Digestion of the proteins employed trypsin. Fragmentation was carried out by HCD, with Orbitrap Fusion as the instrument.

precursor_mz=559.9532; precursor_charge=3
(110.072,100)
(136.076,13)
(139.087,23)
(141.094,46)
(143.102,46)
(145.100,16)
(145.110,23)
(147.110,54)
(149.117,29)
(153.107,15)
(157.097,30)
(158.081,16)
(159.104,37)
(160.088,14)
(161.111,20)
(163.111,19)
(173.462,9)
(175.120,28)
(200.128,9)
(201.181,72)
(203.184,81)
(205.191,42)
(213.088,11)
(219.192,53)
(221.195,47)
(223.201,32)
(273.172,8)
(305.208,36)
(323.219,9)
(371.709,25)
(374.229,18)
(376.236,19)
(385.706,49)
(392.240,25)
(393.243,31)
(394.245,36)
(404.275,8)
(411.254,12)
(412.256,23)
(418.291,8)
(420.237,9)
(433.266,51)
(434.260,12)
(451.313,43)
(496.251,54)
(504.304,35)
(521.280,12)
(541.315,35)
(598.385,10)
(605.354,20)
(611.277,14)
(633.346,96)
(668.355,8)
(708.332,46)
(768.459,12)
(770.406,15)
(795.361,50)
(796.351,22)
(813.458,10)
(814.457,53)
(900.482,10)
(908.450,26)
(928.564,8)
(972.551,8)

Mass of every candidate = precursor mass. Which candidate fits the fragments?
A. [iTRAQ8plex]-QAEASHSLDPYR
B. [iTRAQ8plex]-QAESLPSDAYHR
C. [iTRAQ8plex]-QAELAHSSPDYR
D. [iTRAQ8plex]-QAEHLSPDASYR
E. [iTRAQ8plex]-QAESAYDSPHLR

D fits best. b and y ion matches: 4 for A, 4 for B, 5 for C, 11 for D and 4 for E.

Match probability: 0.99
Fragment matches:
- 175.120: y1
- 496.251: y4
- 611.277: y5
- 708.332: y6
- 795.361: y7
- 908.450: y8
- 433.266: b1
- 504.304: b2
- 633.346: b3
- 770.406: b4
- 385.706: b4^2
- 605.354: a3
- 110.072: immonium H
- 136.076: immonium Y